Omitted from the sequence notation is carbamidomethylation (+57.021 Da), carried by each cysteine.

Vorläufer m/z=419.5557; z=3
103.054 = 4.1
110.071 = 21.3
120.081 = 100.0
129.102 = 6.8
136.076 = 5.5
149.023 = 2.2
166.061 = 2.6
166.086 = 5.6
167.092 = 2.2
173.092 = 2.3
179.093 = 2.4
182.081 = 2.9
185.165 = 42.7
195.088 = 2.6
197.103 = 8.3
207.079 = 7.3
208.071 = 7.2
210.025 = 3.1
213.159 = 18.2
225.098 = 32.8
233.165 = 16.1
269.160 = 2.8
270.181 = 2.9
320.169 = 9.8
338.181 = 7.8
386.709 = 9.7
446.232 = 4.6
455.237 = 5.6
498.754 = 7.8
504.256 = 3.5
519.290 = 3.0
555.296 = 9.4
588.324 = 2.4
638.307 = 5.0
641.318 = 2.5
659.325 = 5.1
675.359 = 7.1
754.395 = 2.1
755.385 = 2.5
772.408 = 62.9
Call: FLSHPSYRHL 99%
Modifications: none
Chemical formula: C59H85N17O14
Share of listed intensity explained: 72%
Bond coverage: 7 of 9
Protein match: Dynamin-1 (DNM1, Q05193)
Position in protein: 259-268
Taxon: Homo sapiens
Stretches of unproven order: Y7-R8, H9-L10
Peaks accounted for: 110.071: immonium H; 120.081: immonium F; 136.076: immonium Y; 197.103: internal SH-CO; 225.098: internal SH; 233.165: a2; 269.160: y2; 320.169: internal YR; 338.181: y5^2; 386.709: y6^2; 446.232: y7-H2O^2; 455.237: y7^2; 498.754: y8^2; 504.256: internal PSYR; 555.296: y9^2; 588.324: y4; 641.318: internal PSYRH; 675.359: y5; 754.395: y6-H2O; 755.385: y6-NH3; 772.408: y6

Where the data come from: The sample comes from Homo sapiens. The sample was digested using chymotrypsin. Acquisition: HCD on Q Exactive Plus.